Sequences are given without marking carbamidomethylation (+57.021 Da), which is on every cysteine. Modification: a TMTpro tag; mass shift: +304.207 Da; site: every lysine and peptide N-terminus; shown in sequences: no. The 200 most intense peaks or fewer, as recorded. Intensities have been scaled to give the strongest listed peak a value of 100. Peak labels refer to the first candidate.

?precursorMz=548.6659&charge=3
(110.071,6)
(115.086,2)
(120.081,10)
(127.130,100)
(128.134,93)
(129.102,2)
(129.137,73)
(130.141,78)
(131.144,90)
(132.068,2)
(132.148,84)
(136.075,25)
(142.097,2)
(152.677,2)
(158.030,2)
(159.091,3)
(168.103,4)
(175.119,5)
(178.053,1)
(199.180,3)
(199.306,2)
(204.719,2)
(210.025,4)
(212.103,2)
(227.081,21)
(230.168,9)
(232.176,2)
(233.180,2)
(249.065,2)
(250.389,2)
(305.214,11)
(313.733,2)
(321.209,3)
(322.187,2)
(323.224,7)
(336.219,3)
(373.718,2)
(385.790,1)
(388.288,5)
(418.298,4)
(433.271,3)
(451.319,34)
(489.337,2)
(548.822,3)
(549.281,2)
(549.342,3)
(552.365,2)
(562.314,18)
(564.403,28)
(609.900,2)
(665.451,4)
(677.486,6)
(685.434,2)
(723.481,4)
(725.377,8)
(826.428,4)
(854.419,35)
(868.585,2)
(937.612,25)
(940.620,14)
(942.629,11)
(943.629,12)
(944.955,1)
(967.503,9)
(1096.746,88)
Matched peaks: 451.319 (y1), 564.403 (y2), 677.486 (y3), 433.271 (b1), 562.314 (b2), 725.377 (b3), 854.419 (b4), 967.503 (b5), 826.428 (a4), 136.075 (immonium Y), 305.214 (tag ion), 127.130 (reporter), 128.134 (reporter), 129.137 (reporter), 130.141 (reporter), 131.144 (reporter), 132.148 (reporter)
Likeliest peptide: QEYELIIK
Probability correct: 99%
Runners-up: -
Modified residues: only the fixed ones
Monoisotopic mass: 1642.9791 Da
Taxon: Rattus norvegicus
Order taken from the database: none

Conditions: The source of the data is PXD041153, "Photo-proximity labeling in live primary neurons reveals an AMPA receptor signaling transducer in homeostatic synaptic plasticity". Sample from Rattus norvegicus. The protease used was trypsin. Instrument = Orbitrap Exploris 480. Peaks come from MaxQuant's processed lists, in which most multiply charged fragments are given as 1+.